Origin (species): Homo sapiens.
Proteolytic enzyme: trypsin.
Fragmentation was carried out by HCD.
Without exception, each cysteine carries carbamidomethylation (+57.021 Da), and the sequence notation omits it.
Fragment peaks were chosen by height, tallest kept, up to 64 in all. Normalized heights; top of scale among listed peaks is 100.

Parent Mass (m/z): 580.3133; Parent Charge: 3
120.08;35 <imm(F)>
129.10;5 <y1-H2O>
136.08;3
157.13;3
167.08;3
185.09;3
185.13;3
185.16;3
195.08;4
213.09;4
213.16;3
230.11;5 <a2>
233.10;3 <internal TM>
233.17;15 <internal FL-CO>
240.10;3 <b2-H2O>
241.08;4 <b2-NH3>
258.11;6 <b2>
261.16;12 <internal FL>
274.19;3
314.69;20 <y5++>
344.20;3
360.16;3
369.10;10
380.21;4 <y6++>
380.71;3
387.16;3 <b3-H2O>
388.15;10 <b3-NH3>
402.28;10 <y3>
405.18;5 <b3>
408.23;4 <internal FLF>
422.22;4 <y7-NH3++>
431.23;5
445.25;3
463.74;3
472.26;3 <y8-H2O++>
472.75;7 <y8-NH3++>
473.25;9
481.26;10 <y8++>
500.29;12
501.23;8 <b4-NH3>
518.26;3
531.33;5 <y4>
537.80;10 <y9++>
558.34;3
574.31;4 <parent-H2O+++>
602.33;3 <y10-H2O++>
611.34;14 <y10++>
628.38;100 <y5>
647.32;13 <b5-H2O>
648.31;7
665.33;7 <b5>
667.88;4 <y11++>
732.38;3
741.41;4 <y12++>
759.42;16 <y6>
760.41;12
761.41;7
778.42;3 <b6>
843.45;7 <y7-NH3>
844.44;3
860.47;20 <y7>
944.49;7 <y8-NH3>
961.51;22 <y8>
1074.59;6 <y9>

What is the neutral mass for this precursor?
A neutral mass of 1737.918 Da follows from (m/z − 1.00728) × 3.

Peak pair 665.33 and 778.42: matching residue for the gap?
The step is 113.09; leucine or isoleucine (L/I) has residue mass 113.08 and matches it.

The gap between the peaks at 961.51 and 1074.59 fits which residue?
The step is 113.08; leucine or isoleucine (L/I) has residue mass 113.08 and matches it.

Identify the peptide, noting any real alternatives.
QEFLFLTTMPEVRK [99%]

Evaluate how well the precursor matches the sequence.
The expected m/z is 580.3114, making the error +3.3 ppm.

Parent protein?
Carbohydrate sulfotransferase 10 (CHST10, O43529), residues 39 to 52.